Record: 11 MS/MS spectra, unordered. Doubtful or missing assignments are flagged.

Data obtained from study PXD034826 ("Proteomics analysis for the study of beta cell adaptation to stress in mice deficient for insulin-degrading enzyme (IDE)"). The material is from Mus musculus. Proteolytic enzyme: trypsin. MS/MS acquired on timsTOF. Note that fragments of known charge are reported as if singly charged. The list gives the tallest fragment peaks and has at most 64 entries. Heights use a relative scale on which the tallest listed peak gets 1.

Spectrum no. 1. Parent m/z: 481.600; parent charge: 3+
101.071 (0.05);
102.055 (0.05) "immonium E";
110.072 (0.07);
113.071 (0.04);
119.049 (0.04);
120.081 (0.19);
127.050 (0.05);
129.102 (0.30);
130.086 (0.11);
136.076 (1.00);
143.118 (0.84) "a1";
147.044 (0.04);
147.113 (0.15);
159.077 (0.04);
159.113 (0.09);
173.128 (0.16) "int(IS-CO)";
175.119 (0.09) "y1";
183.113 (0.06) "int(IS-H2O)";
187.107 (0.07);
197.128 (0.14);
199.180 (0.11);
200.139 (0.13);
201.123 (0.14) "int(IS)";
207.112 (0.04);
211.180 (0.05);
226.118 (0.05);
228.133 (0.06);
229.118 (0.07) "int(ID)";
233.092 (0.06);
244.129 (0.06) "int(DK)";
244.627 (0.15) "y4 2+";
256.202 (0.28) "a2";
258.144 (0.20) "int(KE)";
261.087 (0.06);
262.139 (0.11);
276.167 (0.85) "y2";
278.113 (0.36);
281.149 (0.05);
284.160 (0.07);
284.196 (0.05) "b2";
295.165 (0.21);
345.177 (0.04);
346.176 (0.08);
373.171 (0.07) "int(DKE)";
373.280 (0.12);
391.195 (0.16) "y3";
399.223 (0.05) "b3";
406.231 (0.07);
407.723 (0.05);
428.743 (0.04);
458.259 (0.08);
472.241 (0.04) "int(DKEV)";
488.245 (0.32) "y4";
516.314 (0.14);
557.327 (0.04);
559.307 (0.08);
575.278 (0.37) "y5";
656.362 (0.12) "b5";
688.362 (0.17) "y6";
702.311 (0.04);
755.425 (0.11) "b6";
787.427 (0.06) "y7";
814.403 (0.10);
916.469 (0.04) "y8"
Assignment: [+57.0215]-LIDKEVISPDTR
Confidence in the match: more likely than not, 70%
Observed mass: 1441.778 Da

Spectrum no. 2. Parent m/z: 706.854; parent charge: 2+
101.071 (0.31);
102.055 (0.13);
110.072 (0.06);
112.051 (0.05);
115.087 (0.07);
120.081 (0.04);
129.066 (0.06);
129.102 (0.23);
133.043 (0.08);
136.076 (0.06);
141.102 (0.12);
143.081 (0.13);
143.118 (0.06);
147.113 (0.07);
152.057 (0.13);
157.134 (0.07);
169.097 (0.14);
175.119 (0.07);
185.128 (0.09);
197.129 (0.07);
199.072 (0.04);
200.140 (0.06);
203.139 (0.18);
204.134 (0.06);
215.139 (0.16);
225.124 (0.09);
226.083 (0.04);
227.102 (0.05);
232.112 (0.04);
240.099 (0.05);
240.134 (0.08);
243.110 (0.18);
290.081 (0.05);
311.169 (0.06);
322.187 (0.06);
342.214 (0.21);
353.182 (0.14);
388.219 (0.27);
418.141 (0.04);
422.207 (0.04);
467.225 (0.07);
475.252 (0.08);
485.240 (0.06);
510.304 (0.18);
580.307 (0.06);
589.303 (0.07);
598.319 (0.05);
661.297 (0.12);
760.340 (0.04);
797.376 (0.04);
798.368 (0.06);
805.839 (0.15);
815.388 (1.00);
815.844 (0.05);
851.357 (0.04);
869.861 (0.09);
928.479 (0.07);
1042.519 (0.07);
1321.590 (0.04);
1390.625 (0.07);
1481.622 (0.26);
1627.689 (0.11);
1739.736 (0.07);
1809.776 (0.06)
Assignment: no confident match
Observed mass: 1411.693 Da

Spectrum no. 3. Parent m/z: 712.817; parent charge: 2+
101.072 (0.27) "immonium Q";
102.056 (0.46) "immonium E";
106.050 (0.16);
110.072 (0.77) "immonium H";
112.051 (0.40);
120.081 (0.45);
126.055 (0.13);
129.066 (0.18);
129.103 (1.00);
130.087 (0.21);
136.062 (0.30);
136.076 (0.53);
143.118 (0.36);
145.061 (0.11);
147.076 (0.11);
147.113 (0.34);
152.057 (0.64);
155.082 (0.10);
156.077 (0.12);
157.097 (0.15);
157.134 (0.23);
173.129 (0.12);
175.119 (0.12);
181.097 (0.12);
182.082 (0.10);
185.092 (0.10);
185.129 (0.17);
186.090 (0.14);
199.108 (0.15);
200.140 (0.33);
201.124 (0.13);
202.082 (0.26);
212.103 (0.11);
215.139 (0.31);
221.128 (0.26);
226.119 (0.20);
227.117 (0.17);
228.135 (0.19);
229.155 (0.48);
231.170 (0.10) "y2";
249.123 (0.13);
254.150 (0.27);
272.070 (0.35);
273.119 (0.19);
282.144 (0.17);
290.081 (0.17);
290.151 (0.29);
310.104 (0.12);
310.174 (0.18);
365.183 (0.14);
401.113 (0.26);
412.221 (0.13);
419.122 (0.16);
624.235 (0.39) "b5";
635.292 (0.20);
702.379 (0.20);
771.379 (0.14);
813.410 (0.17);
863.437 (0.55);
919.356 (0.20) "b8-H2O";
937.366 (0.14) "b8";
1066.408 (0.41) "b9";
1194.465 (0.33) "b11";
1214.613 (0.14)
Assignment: NHQEDPSEEAGVL
Confidence in the match: more likely than not, 65%
Observed mass: 1423.619 Da

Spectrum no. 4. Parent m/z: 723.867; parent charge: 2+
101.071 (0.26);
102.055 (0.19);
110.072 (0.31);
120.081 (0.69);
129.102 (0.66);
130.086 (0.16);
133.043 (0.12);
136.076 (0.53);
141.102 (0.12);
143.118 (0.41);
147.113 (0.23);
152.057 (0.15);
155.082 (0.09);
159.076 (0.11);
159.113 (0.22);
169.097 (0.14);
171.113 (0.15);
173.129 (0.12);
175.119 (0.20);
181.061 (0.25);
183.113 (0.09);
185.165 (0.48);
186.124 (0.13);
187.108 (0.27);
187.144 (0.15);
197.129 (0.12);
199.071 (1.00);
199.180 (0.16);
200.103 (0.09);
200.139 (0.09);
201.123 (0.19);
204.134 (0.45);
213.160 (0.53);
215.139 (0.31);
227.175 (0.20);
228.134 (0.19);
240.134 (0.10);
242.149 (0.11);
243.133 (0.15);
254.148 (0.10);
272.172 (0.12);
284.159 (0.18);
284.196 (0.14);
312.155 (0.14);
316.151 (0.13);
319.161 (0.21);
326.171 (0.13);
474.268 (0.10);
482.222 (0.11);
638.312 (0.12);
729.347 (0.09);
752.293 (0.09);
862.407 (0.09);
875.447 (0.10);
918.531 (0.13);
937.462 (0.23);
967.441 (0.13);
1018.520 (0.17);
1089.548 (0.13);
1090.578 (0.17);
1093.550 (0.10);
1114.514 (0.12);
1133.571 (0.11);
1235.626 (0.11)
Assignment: no reliable match
Observed mass: 1445.719 Da

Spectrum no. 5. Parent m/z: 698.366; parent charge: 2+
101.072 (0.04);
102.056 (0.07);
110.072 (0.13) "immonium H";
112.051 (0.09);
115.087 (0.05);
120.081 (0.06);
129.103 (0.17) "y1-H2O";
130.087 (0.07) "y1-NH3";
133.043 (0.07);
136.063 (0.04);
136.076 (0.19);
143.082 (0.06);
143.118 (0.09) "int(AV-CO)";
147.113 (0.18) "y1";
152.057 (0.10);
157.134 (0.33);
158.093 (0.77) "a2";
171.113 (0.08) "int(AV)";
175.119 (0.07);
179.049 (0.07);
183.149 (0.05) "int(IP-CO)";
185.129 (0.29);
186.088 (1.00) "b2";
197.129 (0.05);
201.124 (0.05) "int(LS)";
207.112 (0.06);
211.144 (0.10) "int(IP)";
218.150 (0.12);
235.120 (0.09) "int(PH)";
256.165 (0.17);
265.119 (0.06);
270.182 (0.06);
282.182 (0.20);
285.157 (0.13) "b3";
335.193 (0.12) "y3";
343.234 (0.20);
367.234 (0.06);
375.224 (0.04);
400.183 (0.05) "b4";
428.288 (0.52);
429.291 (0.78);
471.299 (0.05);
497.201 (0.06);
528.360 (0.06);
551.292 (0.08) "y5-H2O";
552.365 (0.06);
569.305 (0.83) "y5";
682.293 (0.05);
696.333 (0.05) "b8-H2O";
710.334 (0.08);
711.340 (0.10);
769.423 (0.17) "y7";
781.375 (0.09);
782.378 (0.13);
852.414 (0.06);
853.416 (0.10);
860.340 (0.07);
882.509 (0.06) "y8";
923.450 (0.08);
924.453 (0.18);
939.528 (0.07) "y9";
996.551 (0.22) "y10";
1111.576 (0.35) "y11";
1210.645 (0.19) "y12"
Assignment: [+57.0215]-GAVDGGLSIPHSTK
Confidence in the match: about even, 55%
Observed mass: 1394.717 Da

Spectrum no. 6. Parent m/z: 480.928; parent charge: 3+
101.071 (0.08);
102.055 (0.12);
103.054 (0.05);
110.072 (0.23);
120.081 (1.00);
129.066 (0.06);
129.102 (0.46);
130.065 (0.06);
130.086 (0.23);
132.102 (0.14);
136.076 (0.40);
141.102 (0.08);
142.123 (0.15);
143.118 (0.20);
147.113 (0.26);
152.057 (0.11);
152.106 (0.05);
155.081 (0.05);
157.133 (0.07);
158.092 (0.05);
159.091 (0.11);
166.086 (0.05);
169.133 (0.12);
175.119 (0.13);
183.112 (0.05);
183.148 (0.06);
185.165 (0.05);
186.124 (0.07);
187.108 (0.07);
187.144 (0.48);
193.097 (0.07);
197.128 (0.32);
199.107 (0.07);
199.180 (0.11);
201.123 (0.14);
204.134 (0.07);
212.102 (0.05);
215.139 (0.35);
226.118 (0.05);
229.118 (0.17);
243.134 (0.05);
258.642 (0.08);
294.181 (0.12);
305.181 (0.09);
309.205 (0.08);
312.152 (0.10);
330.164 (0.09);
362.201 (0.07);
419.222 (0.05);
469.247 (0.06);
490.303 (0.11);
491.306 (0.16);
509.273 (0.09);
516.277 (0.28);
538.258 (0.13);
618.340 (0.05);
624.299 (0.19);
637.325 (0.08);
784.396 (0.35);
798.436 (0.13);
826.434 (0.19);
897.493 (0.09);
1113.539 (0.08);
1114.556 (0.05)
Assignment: no reliable match
Observed mass: 1439.762 Da

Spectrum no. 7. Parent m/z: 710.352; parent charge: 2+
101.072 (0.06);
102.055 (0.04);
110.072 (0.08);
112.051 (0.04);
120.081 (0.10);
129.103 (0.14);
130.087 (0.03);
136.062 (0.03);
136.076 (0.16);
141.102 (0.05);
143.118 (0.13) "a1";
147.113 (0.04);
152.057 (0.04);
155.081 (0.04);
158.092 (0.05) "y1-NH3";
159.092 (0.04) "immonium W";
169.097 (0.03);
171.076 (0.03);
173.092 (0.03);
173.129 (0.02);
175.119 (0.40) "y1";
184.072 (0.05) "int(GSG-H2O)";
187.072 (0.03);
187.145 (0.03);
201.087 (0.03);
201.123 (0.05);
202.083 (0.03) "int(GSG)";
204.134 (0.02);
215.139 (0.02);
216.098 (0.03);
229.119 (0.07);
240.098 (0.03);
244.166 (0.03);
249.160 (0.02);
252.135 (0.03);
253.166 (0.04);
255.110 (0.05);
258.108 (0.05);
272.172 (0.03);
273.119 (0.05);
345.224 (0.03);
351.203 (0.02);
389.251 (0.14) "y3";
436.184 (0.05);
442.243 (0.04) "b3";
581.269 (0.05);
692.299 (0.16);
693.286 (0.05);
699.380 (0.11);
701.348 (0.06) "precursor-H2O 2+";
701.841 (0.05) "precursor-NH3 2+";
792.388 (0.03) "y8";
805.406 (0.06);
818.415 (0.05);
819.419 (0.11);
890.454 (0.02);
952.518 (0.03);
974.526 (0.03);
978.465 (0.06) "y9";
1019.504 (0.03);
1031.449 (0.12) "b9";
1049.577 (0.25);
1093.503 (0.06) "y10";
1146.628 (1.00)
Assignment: [+57.0215]-IRDWGSGSDTLR
Confidence in the match: less likely, 30%
Runners-up: IRD[+57.0215]WGSGSDTLR, less likely, 5%
Observed mass: 1418.689 Da

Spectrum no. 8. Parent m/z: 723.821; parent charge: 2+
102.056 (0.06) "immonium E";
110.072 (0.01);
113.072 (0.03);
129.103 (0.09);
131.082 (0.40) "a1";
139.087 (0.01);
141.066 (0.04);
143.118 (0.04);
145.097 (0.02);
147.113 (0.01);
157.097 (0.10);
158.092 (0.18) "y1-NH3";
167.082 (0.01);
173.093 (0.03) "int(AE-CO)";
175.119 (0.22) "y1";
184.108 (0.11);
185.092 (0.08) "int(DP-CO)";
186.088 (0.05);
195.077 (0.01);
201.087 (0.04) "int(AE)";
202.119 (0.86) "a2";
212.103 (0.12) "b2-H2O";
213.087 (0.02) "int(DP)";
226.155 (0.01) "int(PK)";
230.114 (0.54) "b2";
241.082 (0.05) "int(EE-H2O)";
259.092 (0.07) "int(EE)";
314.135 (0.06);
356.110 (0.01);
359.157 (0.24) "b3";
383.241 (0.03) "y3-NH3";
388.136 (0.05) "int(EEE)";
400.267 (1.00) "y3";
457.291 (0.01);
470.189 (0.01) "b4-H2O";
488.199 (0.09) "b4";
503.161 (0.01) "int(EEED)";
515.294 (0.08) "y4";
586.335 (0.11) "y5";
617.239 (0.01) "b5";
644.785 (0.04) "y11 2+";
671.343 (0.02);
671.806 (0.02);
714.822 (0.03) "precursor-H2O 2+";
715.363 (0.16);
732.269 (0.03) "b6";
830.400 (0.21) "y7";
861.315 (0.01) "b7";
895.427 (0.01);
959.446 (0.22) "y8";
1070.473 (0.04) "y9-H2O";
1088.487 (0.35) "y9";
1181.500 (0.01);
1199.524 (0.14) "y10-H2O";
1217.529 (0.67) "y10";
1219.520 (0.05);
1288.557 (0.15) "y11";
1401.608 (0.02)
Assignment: [+57.0215]-TAEEEDEADPKR
Confidence in the match: highly likely, 85%
Monoisotopic mass: 1445.6270 Da | Observed mass: 1445.627 Da | Residues whose order the peaks leave open: P10-K11

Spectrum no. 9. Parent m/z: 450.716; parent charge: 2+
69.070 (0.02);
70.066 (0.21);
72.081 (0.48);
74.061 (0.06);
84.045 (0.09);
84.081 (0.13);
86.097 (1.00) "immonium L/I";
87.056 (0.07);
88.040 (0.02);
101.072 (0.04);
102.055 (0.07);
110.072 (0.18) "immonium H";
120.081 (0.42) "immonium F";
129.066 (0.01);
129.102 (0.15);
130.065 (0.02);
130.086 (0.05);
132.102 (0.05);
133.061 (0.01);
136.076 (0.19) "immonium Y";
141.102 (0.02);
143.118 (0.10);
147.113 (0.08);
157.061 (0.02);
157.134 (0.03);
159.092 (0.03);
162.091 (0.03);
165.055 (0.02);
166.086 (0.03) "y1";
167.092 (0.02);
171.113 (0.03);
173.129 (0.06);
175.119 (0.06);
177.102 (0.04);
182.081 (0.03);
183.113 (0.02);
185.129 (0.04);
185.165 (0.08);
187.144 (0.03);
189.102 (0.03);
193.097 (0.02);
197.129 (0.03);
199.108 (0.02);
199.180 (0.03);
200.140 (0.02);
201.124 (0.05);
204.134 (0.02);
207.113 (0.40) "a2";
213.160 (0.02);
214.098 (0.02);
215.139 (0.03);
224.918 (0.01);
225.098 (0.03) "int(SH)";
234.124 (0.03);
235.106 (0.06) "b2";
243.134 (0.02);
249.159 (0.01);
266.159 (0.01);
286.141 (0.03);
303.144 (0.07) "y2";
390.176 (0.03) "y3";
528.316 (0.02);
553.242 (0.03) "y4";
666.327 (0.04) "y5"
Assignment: SFLYSHF
Confidence in the match: about even, 55%
Observed mass: 899.417 Da

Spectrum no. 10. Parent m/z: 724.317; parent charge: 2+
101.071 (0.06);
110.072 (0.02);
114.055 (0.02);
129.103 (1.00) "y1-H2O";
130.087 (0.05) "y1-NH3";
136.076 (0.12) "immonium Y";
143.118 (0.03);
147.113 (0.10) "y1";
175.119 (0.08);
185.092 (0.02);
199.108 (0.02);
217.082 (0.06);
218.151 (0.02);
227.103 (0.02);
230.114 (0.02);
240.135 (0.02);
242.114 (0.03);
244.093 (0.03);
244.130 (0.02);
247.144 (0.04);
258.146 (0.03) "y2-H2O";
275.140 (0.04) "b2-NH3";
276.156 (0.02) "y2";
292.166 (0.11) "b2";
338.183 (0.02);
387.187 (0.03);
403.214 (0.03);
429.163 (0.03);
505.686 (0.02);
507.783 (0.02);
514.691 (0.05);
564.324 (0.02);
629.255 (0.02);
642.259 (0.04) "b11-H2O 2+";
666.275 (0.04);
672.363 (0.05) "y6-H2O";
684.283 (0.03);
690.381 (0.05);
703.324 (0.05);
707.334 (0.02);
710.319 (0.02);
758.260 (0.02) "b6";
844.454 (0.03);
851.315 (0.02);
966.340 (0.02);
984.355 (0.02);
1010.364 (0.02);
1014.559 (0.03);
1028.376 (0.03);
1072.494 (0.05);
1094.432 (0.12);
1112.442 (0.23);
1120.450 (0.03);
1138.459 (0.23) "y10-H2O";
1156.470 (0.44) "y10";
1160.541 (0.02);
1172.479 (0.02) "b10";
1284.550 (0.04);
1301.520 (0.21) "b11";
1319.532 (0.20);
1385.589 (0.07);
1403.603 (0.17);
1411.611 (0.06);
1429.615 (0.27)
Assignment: YKPESDELTAEK with a calcium ion in place of two protons (+37.947 Da); the site is not settled
Confidence in the match: about even, 40%
Observed mass: 1446.619 Da

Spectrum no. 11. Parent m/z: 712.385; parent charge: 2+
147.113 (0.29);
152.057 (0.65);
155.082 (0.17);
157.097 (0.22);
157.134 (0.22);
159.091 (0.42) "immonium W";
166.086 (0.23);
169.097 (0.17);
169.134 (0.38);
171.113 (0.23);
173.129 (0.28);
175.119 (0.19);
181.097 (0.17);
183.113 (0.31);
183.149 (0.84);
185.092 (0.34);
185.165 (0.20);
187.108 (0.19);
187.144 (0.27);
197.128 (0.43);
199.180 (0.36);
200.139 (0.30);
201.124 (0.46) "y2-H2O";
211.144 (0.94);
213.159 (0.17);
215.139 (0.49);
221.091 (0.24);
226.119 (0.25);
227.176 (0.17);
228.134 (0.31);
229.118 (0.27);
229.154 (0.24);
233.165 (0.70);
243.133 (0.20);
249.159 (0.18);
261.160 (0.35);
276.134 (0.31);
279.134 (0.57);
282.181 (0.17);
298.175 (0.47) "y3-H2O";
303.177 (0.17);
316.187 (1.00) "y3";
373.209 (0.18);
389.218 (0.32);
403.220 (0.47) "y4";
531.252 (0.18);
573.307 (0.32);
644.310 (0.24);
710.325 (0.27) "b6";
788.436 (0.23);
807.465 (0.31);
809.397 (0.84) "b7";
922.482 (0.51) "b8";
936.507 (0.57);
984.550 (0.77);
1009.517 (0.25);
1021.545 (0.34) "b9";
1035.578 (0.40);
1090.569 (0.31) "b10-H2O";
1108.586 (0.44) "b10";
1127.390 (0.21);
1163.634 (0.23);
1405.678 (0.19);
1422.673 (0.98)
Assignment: HEVTGWVLVSPLS
Confidence in the match: more likely than not, 80%
Observed mass: 1422.755 Da